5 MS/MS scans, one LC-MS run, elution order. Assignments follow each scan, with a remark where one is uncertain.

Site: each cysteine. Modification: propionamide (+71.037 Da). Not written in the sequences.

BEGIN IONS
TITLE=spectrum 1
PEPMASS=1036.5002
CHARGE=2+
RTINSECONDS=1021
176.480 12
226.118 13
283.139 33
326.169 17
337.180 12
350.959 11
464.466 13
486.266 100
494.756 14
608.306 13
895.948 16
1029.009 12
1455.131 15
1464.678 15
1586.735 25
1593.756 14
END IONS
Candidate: D(-h2o)GKPVESGFTTEEVQPQNK 35%
Measured neutral mass: 2070.986 Da
Peak annotations: internal QP at 226.118, b3 at 283.139, internal PVE at 326.169, y4 at 486.266, b6 at 608.306, y13 at 1464.678, b15 at 1586.735, y14 at 1593.756

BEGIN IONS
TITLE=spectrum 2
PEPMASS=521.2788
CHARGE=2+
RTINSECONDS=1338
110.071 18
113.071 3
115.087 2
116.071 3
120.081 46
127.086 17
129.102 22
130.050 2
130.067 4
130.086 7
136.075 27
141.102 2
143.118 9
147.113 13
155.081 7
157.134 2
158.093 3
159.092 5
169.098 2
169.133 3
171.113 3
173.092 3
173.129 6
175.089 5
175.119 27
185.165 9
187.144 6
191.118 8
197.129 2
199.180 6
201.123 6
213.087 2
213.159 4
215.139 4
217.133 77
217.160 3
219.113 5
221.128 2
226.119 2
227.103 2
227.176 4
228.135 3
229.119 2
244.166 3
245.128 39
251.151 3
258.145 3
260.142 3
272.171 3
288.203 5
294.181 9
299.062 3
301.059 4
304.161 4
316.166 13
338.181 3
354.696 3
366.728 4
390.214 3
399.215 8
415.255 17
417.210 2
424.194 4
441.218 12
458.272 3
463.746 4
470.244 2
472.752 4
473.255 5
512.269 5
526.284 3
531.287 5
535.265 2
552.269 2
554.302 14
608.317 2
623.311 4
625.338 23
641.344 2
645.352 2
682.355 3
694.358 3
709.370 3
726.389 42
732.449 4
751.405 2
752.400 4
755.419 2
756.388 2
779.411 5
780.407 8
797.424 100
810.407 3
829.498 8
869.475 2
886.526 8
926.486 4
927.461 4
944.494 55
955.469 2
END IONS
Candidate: PFATALHER 99%
Molecular formula: C47H72N14O13
Measured neutral mass: 1040.543 Da
Peptide ends: one end was not made by the enzyme
Residues the ladder does not order: none
Peak annotations: Imm-H at 110.071, Imm-F at 120.081, internal AT-H2O at 155.081, y1-NH3 at 158.093, internal AT at 173.092, y1 at 175.119, internal FA-CO at 191.118, a2 at 217.133, internal FA at 219.113, b2 at 245.128, internal LH at 251.151, y2 at 304.161, b3 at 316.166, y6-H2O++ at 354.696, y7-H2O++ at 390.214, y7++ at 399.215, b4 at 417.210, y3-NH3 at 424.194, y3 at 441.218, y8-H2O++ at 463.746, b5-H2O at 470.244, y8++ at 472.752, y8++ iso1 at 473.255, parent-H2O++ at 512.269, y4 at 554.302, y5-NH3 at 608.317, y5 at 625.338, y6-NH3 at 709.370, y6 at 726.389, y7-H2O at 779.411, y7-NH3 at 780.407, y7 at 797.424, y8-H2O at 926.486, y8-NH3 at 927.461, y8 at 944.494

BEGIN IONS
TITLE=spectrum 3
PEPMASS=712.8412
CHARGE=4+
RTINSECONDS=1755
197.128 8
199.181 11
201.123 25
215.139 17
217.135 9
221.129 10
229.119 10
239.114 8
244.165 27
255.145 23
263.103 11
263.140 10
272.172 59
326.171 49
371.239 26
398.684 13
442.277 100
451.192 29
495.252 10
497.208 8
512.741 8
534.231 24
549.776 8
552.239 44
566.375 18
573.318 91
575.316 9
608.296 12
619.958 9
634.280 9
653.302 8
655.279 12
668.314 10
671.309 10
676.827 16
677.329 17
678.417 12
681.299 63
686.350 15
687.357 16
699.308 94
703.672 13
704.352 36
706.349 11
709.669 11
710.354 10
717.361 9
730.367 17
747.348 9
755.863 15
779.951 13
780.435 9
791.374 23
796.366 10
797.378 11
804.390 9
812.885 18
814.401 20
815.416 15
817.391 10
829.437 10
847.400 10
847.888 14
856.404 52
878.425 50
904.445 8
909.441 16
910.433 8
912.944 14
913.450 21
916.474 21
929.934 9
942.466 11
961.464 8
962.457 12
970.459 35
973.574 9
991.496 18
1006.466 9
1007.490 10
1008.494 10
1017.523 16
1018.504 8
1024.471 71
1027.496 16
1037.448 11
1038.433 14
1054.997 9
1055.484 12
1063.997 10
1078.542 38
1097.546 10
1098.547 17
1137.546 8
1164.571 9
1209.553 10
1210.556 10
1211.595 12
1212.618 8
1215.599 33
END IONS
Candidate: (fo)-GDIHTFPLDLSNSAHHSLSSMMAVPR 75%
Measured neutral mass: 2847.336 Da
Peak annotations: internal VP at 197.128, internal LS at 201.123, internal DI at 229.119, internal HT at 239.114, y2-NH3 at 255.145, y2 at 272.172, internal PLD at 326.171, y3 at 371.239, b7++ at 398.684, y4 at 442.277, b4 at 451.192, b9++ at 512.741, b5-H2O at 534.231, b5 at 552.239, y5 at 573.318, y11++ at 608.296, b17+++ at 619.958, y12-NH3++ at 668.314, a6 at 671.309, y12++ at 676.827, y12++ iso1 at 677.329, b6-H2O at 681.299, b6 at 699.308, y6 at 704.352, y20+++ at 717.361, y14-NH3++ at 747.348, y14++ at 755.863, b7 at 796.366, y15++ at 812.885, b15++ at 817.391, y16-H2O++ at 847.400, y16-NH3++ at 847.888, y16++ at 856.404, y8 at 878.425, y17-NH3++ at 904.445, b8 at 909.441, y17++ at 912.944, y17++ iso1 at 913.450, y18-H2O++ at 961.464, y18++ at 970.459, y9 at 991.496, b9-H2O at 1006.466, b9 at 1024.471, b20-H2O++ at 1063.997, y10 at 1078.542, b10 at 1137.546, y11 at 1215.599

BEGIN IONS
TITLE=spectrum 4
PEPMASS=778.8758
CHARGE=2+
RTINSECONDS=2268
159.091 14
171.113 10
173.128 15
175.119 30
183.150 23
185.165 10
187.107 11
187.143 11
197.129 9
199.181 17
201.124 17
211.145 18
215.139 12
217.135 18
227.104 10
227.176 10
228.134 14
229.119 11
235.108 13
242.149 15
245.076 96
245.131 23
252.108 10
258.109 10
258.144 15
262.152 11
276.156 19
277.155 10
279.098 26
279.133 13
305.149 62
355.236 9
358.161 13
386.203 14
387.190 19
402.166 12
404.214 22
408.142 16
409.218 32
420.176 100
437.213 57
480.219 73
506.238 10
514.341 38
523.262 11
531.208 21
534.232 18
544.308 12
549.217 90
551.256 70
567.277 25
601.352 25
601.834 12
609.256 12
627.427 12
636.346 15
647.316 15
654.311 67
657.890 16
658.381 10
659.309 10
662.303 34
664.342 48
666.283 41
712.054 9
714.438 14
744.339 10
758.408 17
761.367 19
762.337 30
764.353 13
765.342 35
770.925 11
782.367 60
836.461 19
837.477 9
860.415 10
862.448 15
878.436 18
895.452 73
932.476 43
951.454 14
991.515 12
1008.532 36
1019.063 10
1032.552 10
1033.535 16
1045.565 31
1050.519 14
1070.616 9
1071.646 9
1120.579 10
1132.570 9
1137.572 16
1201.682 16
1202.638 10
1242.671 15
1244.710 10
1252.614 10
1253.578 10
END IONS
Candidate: (fo)-LYDELLQSYQEK 85%
Molecular formula: C70H105N15O25
Measured neutral mass: 1555.737 Da
Residues the ladder does not order: L1-Y2, E11-K12
Peak annotations: y2-H2O at 258.144, y2 at 276.156, a2 at 277.155, b2 at 305.149, internal LLQ at 355.236, internal DEL at 358.161, y3-H2O at 386.203, y3-NH3 at 387.190, b3-H2O at 402.166, y3 at 404.214, internal YDE at 408.142, b3 at 420.176, b4-H2O at 531.208, b4 at 549.217, y4 at 567.277, y5 at 654.311, b5 at 662.303, y6-H2O at 764.353, y6-NH3 at 765.342, y6 at 782.367, y7 at 895.452, y8-NH3 at 991.515, y8 at 1008.532, y9 at 1137.572, y10 at 1252.614

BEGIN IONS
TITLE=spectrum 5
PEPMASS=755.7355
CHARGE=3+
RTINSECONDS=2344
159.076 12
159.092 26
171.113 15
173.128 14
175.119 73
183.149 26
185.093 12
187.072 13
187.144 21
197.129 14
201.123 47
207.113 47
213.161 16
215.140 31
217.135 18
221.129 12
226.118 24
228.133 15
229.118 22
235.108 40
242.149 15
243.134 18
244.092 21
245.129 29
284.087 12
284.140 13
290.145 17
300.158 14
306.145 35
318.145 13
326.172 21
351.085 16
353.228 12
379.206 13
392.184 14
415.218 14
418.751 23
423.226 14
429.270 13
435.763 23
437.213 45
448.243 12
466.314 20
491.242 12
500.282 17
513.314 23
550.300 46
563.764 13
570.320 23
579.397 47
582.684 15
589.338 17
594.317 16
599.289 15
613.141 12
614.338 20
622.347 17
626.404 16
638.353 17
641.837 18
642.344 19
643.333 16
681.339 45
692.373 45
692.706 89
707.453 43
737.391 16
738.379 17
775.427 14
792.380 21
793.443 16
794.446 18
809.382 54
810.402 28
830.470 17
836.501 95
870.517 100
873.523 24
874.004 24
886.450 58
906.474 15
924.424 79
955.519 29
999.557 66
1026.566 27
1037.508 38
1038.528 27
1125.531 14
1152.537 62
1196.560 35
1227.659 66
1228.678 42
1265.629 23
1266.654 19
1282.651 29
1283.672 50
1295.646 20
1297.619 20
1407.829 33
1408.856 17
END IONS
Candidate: RPVLIQEYLDIDQMIFDR picked at isotope +1 90%
Molecular formula: C102H162N26O30S
Measured neutral mass: 2264.185 Da (M+1 peak)
Residues the ladder does not order: R1-V3
Peak annotations: y1 at 175.119, y2 at 290.145, b3 at 353.228, internal YLD at 392.184, b7++ at 418.751, y3 at 437.213, b4 at 466.314, b8++ at 500.282, y4 at 550.300, b5 at 579.397, b10++ at 614.338, y5 at 681.339, b6 at 707.453, y6-NH3 at 792.380, y6 at 809.382, b7 at 836.501, y7 at 924.424, b8 at 999.557, y8 at 1037.508, y9 at 1152.537, b10 at 1227.659, y10 at 1265.629

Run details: Digestion enzyme: trypsin. Acquired on Orbitrap Exploris 240 with HCD.